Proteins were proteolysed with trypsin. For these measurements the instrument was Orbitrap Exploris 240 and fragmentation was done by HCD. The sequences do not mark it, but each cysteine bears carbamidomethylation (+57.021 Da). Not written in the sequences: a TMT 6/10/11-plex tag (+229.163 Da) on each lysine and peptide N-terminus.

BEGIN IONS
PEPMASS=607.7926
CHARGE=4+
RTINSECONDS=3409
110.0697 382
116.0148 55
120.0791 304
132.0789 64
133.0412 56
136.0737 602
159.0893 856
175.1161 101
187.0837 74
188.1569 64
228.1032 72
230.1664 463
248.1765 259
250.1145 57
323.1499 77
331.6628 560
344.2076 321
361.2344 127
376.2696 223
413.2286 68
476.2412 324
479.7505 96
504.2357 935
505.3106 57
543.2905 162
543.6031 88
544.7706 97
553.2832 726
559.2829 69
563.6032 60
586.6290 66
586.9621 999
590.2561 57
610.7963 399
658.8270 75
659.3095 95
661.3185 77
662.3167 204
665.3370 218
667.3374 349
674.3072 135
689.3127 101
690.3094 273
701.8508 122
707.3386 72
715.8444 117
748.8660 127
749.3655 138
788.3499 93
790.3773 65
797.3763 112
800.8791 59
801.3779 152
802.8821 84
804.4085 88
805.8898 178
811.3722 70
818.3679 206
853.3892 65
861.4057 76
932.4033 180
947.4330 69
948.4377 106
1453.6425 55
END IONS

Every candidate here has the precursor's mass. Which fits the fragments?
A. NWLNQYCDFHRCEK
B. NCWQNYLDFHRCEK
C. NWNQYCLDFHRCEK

B
Number of matched b and y ions: 7 for A, 13 for B and 8 for C.

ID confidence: 0.99
Annotated peaks: b2 (504.2357), immonium W (159.0893), y6++ (553.2832), immonium Y (136.0737), tag ion (230.1664), y7++ (610.7963), immonium H (110.0697), y8++ (667.3374), a2 (476.2412), b1 (344.2076), immonium F (120.0791), b3 (690.3094), y1 (376.2696), y3 (665.3370), b4 (818.3679), a3 (662.3167), b5 (932.4033), y10++ (805.8898), y9++ isotope (749.3655), y9++ (748.8660), y10-NH3++ (797.3763), y6-NH3++ (544.7706), y5++ (479.7505), y4-NH3 (804.4085), y11-NH3++ (861.4057), y8-NH3++ (658.8270), a4 (790.3773), y2 (505.3106), immonium C(cam) (133.0412)